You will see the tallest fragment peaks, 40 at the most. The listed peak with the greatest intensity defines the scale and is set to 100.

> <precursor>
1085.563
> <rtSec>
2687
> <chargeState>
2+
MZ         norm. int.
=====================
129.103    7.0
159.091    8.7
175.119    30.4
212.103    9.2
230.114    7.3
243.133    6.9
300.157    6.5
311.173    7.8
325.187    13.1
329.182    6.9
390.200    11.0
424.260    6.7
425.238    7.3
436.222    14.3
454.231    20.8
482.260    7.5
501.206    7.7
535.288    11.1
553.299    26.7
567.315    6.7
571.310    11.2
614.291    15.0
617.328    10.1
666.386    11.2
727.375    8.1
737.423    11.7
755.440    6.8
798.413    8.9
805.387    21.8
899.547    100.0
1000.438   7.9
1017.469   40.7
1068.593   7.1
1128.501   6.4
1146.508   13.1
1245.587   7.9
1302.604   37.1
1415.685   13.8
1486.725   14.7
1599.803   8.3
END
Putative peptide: ELGATVIAIGVEPDGMNINEK - 0.65; else ELGATVLAIGVEPDGMNINEK - 0.30
These differ only by I and L, which have the same mass.
Fragment matches (first sequence): 129.103 [y(1)-H2O]; 212.103 [GAT-H2O internal]; 230.114 [GAT internal]; 243.133 [b(2)]; 300.157 [b(3)]; 329.182 [GATV internal]; 390.200 [y(3)]; 454.231 [b(5)-H2O]; 553.299 [b(6)-H2O]; 571.310 [b(6)]; 614.291 [y(11)-H2O^2]; 617.328 [y(5)]; 666.386 [b(7)-H2O]; 737.423 [b(8)-H2O]; 755.440 [b(8)]; 805.387 [y(7)]; 1000.438 [y(9)-NH3]; 1017.469 [y(9)]; 1128.501 [y(10)-H2O]; 1146.508 [y(10)]; 1245.587 [y(11)]; 1302.604 [y(12)]; 1415.685 [y(13)]; 1486.725 [y(14)]; 1599.803 [y(15)]

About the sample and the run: enzyme=trypsin. Data acquired on Q Exactive.